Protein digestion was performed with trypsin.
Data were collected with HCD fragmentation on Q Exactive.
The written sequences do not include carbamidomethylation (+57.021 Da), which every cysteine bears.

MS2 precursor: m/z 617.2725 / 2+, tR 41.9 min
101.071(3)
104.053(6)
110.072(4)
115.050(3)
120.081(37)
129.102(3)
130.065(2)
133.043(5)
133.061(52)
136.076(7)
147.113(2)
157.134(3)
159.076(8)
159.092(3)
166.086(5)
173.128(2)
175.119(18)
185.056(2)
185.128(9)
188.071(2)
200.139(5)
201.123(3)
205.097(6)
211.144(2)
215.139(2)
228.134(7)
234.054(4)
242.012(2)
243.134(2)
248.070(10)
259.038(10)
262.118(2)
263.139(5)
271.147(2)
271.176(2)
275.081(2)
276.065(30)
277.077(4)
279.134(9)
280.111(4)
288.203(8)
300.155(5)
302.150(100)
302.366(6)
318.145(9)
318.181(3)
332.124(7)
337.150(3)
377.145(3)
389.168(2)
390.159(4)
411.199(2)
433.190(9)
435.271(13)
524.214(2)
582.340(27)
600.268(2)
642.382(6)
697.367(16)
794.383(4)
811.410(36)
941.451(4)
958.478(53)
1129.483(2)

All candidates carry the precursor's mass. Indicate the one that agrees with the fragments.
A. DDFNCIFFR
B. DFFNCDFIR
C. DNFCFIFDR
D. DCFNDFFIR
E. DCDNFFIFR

Best fit: D
Matched fragment ions of the b and y series: 2 for A, 4 for B, 3 for C, 8 for D and 5 for E.

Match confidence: 99%
Peak assignments: 958.48: y7; 120.08: immonium F; 811.41: y6; 276.07: b2; 582.34: y4; 175.12: y1; 697.37: y5; 435.27: y3; 248.07: a2; 288.20: y2; 133.04: immonium C(cam); 941.45: y7-NH3; 794.38: y6-NH3; 377.15: int FND; 271.18: y2-NH3; 262.12: int FN; 524.21: int FNDF